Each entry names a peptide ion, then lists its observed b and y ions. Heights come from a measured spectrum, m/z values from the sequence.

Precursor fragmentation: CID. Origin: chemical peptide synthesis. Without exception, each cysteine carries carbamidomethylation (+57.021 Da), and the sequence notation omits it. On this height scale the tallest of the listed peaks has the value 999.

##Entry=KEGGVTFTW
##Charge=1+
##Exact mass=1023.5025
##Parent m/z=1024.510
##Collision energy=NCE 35
306.145 ... 24 (y2)
315.166 ... 29 (b3)
372.188 ... 12 (b4)
453.213 ... 88 (y3)
471.256 ... 353 (b5)
554.261 ... 173 (y4)
572.304 ... 280 (b6)
653.329 ... 12 (y5)
710.351 ... 22 (y6)
719.372 ... 848 (b7)
767.372 ... 96 (y7)
820.420 ... 999 (b8)
896.415 ... 86 (y8)

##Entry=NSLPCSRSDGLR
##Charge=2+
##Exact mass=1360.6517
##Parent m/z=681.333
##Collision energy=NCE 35
202.082 ... 13 (b2)
288.203 ... 5 (y2)
315.166 ... 40 (b3)
345.224 ... 629 (y3)
352.196 ... 5 (y6²⁺)
395.712 ... 6 (y7²⁺)
408.195 ... 1 (b7²⁺)
412.219 ... 4 (b4)
460.251 ... 18 (y4)
475.727 ... 5 (y8²⁺)
509.225 ... 8 (b9²⁺)
524.254 ... 134 (y9²⁺)
537.735 ... 6 (b10²⁺)
547.283 ... 52 (y5)
572.250 ... 57 (b5)
580.796 ... 80 (y10²⁺)
594.277 ... 18 (b11²⁺)
624.312 ... 48 (y11²⁺)
659.282 ... 41 (b6)
703.385 ... 24 (y6)
790.417 ... 17 (y7)
815.383 ... 32 (b7)
902.415 ... 21 (b8)
950.447 ... 2 (y8)
1017.442 ... 999 (b9)
1047.500 ... 41 (y9)
1074.463 ... 15 (b10)
1160.584 ... 16 (y10)
1187.547 ... 92 (b11)

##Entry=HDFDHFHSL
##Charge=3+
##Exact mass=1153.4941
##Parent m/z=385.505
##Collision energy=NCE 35
110.071 ... 53 (imm(H))
127.050 ... 5 (b2²⁺)
132.102 ... 82 (y1)
200.584 ... 1 (b3²⁺)
219.134 ... 258 (y2)
253.093 ... 156 (b2)
258.098 ... 3 (b4²⁺)
320.664 ... 263 (y5²⁺)
326.627 ... 306 (b5²⁺)
356.193 ... 22 (y3)
400.162 ... 54 (b3)
451.711 ... 114 (y7²⁺)
468.691 ... 509 (b7²⁺)
503.261 ... 636 (y4)
509.225 ... 187 (y8²⁺)
512.207 ... 999 (b8²⁺)
515.188 ... 324 (b4)
640.320 ... 18 (y5)
652.247 ... 34 (b5)
755.347 ... 4 (y6)
799.316 ... 105 (b6)

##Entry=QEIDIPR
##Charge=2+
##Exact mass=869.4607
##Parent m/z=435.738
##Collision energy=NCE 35
175.119 ... 17 (y1)
258.108 ... 59 (b2)
272.172 ... 999 (y2)
307.187 ... 187 (y5²⁺)
371.193 ... 26 (b3)
385.256 ... 249 (y3)
486.219 ... 58 (b4)
500.283 ... 325 (y4)
599.304 ... 13 (b5)
613.367 ... 143 (y5)
696.356 ... 3 (b6)
742.409 ... 2 (y6)

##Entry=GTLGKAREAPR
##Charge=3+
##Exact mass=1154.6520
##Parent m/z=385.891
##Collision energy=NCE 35
159.076 ... 75 (b2)
172.108 ... 6 (y3²⁺)
175.119 ... 82 (y1)
229.142 ... 16 (b5²⁺)
236.629 ... 119 (y4²⁺)
264.661 ... 29 (b6²⁺)
272.160 ... 47 (b3)
272.172 ... 47 (y2)
329.182 ... 89 (b4)
342.711 ... 66 (b7²⁺)
343.209 ... 65 (y3)
350.198 ... 148 (y6²⁺)
407.233 ... 20 (b8²⁺)
414.246 ... 87 (y7²⁺)
442.751 ... 987 (b9²⁺)
442.757 ... 987 (y8²⁺)
472.251 ... 56 (y4)
491.277 ... 112 (b10²⁺)
499.299 ... 999 (y9²⁺)
528.314 ... 39 (b6)
684.415 ... 19 (b7)
699.390 ... 19 (y6)
827.485 ... 13 (y7)

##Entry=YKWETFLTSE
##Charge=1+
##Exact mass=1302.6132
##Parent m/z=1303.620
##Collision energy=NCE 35
449.224 ... 7 (y4)
478.245 ... 18 (b3)
596.293 ... 12 (y5)
607.287 ... 57 (b4)
697.340 ... 29 (y6)
708.335 ... 82 (b5)
826.383 ... 16 (y7)
855.404 ... 277 (b6)
968.488 ... 975 (b7)
1012.462 ... 127 (y8)
1069.535 ... 999 (b8)
1140.557 ... 31 (y9)
1156.567 ... 688 (b9)

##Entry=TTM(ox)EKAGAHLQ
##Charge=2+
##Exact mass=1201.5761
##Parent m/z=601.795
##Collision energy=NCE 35
203.103 ... 32 (b2)
260.160 ... 66 (y2)
350.138 ... 18 (b3)
397.219 ... 67 (y3)
472.219 ... 268 (b9²⁺)
479.181 ... 54 (b4)
500.748 ... 202 (y9²⁺)
525.278 ... 81 (y5)
528.761 ... 999 (b10²⁺)
551.271 ... 72 (y10²⁺)
596.315 ... 33 (y6)
607.276 ... 13 (b5)
678.313 ... 51 (b6)
724.410 ... 82 (y7)
735.334 ... 21 (b7)
806.371 ... 54 (b8)
853.453 ... 88 (y8)
943.430 ... 153 (b9)
1000.488 ... 58 (y9)
1056.514 ... 119 (b10)

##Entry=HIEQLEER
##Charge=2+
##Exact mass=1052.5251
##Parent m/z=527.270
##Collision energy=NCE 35
175.119 ... 33 (y1)
251.150 ... 278 (b2)
254.629 ... 1 (b4²⁺)
304.162 ... 230 (y2)
311.171 ... 1 (b5²⁺)
337.677 ... 2 (y5²⁺)
375.693 ... 1 (b6²⁺)
380.193 ... 26 (b3)
402.198 ... 1 (y6²⁺)
433.204 ... 33 (y3)
458.740 ... 12 (y7²⁺)
508.251 ... 30 (b4)
546.288 ... 42 (y4)
621.336 ... 35 (b5)
674.347 ... 117 (y5)
750.378 ... 217 (b6)
803.389 ... 999 (y6)
879.421 ... 44 (b7)
916.473 ... 250 (y7)

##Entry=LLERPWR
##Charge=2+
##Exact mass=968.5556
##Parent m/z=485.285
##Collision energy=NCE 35
175.119 ... 256 (y1)
227.175 ... 170 (b2)
305.190 ... 3 (b5²⁺)
307.680 ... 999 (y4²⁺)
356.218 ... 36 (b3)
361.198 ... 37 (y2)
372.201 ... 108 (y5²⁺)
398.229 ... 32 (b6²⁺)
428.743 ... 116 (y6²⁺)
458.251 ... 699 (y3)
512.319 ... 275 (b4)
609.372 ... 19 (b5)
614.352 ... 34 (y4)
743.395 ... 50 (y5)
795.451 ... 361 (b6)
856.479 ... 7 (y6)

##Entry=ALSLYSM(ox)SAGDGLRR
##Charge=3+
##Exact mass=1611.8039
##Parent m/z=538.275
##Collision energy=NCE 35
175.119 ... 9 (y1)
185.128 ... 45 (b2)
251.166 ... 12 (y4²⁺)
272.160 ... 23 (b3)
331.220 ... 1 (y2)
337.191 ... 4 (y6²⁺)
385.245 ... 17 (b4)
416.225 ... 7 (y8²⁺)
444.304 ... 3 (y3)
489.743 ... 15 (y9²⁺)
501.326 ... 60 (y4)
533.259 ... 41 (y10²⁺)
548.308 ... 12 (b5)
614.791 ... 277 (y11²⁺)
616.353 ... 6 (y5)
635.340 ... 5 (b6)
671.333 ... 97 (y12²⁺)
673.374 ... 4 (y6)
714.849 ... 999 (y13²⁺)
719.853 ... 2 (b14²⁺)
744.411 ... 1 (y7)
771.391 ... 6 (y14²⁺)
782.375 ... 1 (b7)
831.443 ... 3 (y8)
869.407 ... 1 (b8)
940.444 ... 1 (b9)
997.466 ... 1 (b10)
1065.511 ... 1 (y10)
1169.514 ... 1 (b12)

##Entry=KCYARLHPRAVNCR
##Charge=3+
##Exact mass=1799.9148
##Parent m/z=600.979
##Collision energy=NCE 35
175.119 ... 32 (y1)
225.100 ... 10 (y3²⁺)
262.120 ... 23 (b4²⁺)
289.133 ... 46 (b2)
310.153 ... 24 (y5²⁺)
335.150 ... 27 (y2)
340.171 ... 46 (b5²⁺)
388.203 ... 25 (y6²⁺)
436.730 ... 181 (y7²⁺)
449.193 ... 87 (y3)
452.196 ... 42 (b3)
465.242 ... 143 (b7²⁺)
505.259 ... 201 (y8²⁺)
523.233 ... 137 (b4)
548.261 ... 120 (y4)
591.819 ... 999 (b9²⁺)
619.298 ... 112 (y5)
627.338 ... 37 (b10²⁺)
639.852 ... 16 (y10²⁺)
675.370 ... 32 (y11²⁺)
679.334 ... 25 (b5)
756.902 ... 167 (y12²⁺)
775.399 ... 91 (y6)
792.419 ... 154 (b6)
813.909 ... 125 (b13²⁺)
836.917 ... 224 (y13²⁺)
872.452 ... 10 (y7)
929.477 ... 146 (b7)
1009.511 ... 15 (y8)
1026.530 ... 53 (b8)
1278.696 ... 7 (y10)